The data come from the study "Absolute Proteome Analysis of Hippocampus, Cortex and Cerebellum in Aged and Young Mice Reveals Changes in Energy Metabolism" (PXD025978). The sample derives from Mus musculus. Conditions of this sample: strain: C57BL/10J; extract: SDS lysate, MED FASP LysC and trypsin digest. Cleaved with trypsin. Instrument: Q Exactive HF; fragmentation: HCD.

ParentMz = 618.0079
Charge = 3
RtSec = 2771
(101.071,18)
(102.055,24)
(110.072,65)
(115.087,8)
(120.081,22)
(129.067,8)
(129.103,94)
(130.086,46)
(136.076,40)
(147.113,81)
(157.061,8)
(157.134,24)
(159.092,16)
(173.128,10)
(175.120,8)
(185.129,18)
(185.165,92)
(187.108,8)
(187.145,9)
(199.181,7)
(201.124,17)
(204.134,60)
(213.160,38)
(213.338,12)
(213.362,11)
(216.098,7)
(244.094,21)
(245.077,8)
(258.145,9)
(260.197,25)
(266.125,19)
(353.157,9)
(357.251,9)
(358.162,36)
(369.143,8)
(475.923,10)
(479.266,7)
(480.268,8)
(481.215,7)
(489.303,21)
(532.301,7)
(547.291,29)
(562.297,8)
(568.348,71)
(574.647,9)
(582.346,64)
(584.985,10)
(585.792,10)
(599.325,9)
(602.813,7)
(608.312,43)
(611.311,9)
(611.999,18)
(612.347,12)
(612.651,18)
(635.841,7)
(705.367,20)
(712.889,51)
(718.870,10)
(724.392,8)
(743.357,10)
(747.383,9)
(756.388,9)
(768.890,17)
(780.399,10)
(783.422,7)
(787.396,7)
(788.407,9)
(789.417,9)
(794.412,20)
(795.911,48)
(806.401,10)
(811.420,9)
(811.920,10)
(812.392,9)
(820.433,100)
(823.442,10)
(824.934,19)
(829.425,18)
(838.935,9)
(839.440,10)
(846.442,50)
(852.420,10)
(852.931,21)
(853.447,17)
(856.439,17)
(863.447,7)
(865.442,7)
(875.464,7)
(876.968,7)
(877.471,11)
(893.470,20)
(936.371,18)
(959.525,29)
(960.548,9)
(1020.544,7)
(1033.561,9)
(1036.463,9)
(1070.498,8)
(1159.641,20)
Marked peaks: 147.113 y1; 204.134 y2; 562.297 y5; 789.417 y7; 846.442 y8; 959.525 y9; 480.268 y9++; 1159.641 y11; 712.889 y13++; 820.433 y15++; 876.968 y16++; 584.985 y16+++; 213.160 b2; 780.399 b7; 893.470 b8; 532.301 b10++; 824.934 b15++; 853.447 b16++; 129.103 y1-H2O; 130.086 y1-NH3; 187.108 y2-NH3; 829.425 y8-NH3; 635.841 y12-NH3++; 811.420 y15-H2O++; 811.920 y15-NH3++; 547.291 b5-H2O; 875.464 b8-H2O; 185.165 a2; 611.999 prec-H2O+++; 173.128 internal-IS-CO; 201.124 internal-IS; 216.098 internal-SQ; 266.125 internal-QH; 353.157 internal-SQH; 481.215 internal-SQHQ; 101.071 Imm-Q; 110.072 Imm-H; 877.471 y16++ 13C
Possible peptides:
  VISQHQSLLGNIRSDGK - confident, 99%
Mods: none
Molecular formula: C78H134N26O26
Monoisotopic mass: 1850.9963 Da
Error: +3.0 ppm
Bond coverage: 11 of 16
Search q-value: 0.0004
Source protein: ATP synthase F(1) complex subunit alpha, mitochondrial (Atp5f1a, Q03265)
Location: 515-531
Taxon: Mus musculus